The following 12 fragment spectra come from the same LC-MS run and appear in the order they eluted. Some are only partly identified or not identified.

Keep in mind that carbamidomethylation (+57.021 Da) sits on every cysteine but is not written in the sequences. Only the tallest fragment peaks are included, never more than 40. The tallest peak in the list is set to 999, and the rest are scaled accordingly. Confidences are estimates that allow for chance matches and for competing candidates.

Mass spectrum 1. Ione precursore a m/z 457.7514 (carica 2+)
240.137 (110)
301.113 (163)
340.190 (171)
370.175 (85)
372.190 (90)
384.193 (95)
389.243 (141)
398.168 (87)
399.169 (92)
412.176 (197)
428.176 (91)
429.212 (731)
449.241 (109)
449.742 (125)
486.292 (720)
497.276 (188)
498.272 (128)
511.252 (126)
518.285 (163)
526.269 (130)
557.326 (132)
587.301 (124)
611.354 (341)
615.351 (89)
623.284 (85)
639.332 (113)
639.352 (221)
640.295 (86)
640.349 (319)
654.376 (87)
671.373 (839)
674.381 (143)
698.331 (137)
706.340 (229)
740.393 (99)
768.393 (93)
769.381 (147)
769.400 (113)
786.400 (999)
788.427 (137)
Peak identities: -
Interpretation: unassigned

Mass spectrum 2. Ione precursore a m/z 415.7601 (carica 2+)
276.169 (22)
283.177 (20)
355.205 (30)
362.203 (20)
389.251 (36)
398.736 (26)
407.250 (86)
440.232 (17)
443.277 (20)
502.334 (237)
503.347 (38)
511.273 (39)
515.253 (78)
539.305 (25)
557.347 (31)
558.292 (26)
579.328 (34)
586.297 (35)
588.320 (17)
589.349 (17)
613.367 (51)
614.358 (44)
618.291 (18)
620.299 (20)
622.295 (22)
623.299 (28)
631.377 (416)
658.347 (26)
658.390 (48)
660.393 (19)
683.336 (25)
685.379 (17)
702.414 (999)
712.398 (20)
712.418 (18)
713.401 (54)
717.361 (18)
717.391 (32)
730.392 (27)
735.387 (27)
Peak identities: {"276.169": "y2+ +TR", "389.251": "y3+ +I", "502.334": "y4+ +L", "631.377": "y5+ +E", "702.414": "y6+ +A", "613.367": "y5-H2O+"}
Interpretation: KAELITR
Confidence: 0.90

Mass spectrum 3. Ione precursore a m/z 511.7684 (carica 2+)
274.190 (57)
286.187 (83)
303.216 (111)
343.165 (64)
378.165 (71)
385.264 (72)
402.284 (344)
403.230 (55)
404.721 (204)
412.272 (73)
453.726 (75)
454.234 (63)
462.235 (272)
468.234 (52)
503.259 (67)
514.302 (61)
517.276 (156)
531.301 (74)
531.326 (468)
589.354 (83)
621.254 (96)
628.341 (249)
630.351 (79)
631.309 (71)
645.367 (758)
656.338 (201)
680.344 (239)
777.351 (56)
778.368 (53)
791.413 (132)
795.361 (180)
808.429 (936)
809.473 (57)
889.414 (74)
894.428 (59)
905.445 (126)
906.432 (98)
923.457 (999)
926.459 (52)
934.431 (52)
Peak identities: {"303.216": "y2+ +RK", "402.284": "y3+ +V", "531.326": "y4+ +E", "645.367": "y5+ +N", "808.429": "y6+ +Y", "404.721": "y6++", "923.457": "y7+ +D", "462.235": "y7++", "378.165": "b3+ +VDY", "621.254": "b5+ +NE", "286.187": "y2-NH3+", "514.302": "y4-NH3+", "628.341": "y5-NH3+", "791.413": "y6-NH3+", "905.445": "y7-H2O+", "906.432": "y7-NH3+", "453.726": "y7-NH3++", "503.259": "parent-NH3++"}
Interpretation: VDYNEVRK
Confidence: 0.95

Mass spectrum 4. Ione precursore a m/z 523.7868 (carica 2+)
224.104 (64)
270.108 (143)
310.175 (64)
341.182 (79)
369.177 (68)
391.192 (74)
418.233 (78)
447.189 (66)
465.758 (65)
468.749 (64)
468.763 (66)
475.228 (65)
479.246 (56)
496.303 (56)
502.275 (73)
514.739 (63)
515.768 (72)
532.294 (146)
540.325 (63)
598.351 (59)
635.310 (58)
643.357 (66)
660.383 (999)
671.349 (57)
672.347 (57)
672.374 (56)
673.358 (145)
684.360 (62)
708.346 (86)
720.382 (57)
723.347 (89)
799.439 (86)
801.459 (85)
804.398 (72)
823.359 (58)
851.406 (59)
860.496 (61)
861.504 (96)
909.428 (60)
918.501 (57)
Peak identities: {"660.383": "y5+", "860.496": "y7+ +TV", "643.357": "y5-NH3+", "270.108": "b3-H2O+", "369.177": "b4-H2O+"}
Interpretation: GETVPYRPK
Confidence: 0.65

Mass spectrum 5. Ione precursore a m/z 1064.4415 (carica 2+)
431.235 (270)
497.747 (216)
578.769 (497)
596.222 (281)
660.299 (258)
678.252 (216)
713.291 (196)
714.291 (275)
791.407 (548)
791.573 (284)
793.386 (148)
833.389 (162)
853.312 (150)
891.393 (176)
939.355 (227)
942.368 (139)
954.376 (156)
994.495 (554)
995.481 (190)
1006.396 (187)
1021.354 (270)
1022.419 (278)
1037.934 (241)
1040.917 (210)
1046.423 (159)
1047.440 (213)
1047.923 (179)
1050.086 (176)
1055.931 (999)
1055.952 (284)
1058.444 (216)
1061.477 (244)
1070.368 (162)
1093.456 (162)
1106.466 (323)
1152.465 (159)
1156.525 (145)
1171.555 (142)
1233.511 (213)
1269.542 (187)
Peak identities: -
Interpretation: not identified

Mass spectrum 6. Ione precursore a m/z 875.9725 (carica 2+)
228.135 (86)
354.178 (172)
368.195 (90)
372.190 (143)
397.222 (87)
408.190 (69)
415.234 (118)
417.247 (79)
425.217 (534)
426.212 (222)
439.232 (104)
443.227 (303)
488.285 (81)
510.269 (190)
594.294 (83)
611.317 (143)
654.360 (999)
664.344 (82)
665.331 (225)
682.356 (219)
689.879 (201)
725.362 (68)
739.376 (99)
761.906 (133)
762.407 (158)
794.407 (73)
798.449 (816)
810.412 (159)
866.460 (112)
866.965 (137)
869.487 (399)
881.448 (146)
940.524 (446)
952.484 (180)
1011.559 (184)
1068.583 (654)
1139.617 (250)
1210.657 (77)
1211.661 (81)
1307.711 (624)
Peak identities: -
Interpretation: no reliable match

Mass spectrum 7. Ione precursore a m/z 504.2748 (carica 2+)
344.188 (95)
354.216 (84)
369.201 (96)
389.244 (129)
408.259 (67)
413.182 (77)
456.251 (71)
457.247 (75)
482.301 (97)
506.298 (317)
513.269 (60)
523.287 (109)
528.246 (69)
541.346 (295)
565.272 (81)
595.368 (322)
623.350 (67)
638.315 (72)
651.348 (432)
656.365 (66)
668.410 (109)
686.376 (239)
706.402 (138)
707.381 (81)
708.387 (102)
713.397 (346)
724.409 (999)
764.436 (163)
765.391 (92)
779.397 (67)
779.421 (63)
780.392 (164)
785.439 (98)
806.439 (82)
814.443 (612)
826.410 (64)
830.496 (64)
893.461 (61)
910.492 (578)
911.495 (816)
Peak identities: -
Interpretation: no reliable match

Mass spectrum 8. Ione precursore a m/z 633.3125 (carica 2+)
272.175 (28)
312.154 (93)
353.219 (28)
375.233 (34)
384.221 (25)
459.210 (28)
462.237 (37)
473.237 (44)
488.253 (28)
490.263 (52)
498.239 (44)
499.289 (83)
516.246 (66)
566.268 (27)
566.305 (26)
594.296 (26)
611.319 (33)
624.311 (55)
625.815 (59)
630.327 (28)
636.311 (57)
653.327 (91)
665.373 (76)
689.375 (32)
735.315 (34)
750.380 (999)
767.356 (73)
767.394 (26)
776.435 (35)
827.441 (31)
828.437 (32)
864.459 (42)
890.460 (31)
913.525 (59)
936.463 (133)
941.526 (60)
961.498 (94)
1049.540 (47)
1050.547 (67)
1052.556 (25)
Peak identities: {"375.233": "y3+ +ISR", "490.263": "y4+ +D", "653.327": "y5+ +Y", "750.380": "y6+ +P", "936.463": "y7+ +W", "1049.540": "y8+ +L", "516.246": "b4+", "473.237": "y4-NH3+", "312.154": "b3-H2O+", "498.239": "b4-H2O+", "488.253": "a4+", "624.311": "parent-H2O++"}
Interpretation: ESLWPYDISR
Confidence: 0.98

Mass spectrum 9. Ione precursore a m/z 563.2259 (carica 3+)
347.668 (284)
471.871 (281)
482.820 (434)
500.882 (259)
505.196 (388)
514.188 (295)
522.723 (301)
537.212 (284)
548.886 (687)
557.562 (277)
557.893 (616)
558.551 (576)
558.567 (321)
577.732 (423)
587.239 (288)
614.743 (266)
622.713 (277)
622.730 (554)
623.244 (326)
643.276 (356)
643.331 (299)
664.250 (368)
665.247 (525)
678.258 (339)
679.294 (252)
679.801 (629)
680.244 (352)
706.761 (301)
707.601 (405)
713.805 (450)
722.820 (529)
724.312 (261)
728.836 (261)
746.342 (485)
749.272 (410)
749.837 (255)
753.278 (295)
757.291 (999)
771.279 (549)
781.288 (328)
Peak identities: -
Interpretation: not identified

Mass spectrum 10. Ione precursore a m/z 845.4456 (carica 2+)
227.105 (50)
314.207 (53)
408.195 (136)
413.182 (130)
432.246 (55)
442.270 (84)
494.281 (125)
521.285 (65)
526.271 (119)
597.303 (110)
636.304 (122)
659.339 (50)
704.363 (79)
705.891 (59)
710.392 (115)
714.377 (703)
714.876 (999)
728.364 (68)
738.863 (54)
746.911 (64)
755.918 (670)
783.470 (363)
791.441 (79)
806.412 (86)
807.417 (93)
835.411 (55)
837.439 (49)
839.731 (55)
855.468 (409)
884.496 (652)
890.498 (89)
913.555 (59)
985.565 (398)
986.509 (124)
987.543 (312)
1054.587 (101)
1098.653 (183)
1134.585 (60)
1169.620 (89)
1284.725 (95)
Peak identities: {"855.468": "y7+", "986.509": "y8+ +M", "314.207": "b3+ +LSL", "704.363": "b6+ +DQF", "835.411": "b7+ +M"}
Interpretation: LSLDQFMPDIQINR
Confidence: 0.40

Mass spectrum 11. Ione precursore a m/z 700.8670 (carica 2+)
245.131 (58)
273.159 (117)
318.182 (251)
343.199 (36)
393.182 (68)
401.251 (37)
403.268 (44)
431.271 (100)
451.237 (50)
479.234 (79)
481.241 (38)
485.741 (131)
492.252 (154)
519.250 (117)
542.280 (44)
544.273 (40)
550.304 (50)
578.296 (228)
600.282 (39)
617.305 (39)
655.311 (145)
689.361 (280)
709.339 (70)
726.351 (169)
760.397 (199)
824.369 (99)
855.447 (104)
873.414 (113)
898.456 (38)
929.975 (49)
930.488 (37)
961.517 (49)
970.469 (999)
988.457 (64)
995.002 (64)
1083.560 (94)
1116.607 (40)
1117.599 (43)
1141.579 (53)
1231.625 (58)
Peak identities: {"393.182": "y3+ +MDK", "492.252": "y4+ +V", "655.311": "y5+ +Y", "726.351": "y6+ +A", "873.414": "y7+ +F", "970.469": "y8+ +P", "485.741": "y8++", "1083.560": "y9+ +L", "542.280": "y9++", "318.182": "b3+ +VAF", "431.271": "b4+ +L", "403.268": "a4+", "479.234": "internal PFAY", "578.296": "internal PFAYV", "709.339": "internal PFAYVM"}
Interpretation: VAFLPFAYVMDK
Confidence: 0.98
Likely also present: IMFIDDHIGVSIAGLASDAR/3 at m/z 701.03, with b2+ 245.131, y5+ 519.250, y7+ 689.361, y8+ 760.397, y12+ 1116.607, b10+ 1141.579

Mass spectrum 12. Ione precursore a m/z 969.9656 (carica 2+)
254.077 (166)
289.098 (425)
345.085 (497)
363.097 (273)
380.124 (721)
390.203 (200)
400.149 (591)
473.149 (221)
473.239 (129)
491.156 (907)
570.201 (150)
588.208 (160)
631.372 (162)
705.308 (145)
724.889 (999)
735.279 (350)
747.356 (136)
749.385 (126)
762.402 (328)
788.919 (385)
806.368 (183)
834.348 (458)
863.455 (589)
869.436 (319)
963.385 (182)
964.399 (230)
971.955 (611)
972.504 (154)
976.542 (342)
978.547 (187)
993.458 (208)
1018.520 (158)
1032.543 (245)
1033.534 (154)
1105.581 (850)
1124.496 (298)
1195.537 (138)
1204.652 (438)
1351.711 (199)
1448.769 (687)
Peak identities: -
Interpretation: no confident match

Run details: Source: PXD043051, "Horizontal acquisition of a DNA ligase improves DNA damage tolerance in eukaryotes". In terms of species, the sample is from Adineta vaga. Conditions of this sample: material: whole animal soluble protein extract. Enzyme: trypsin. The instrument used was timsTOF Pro.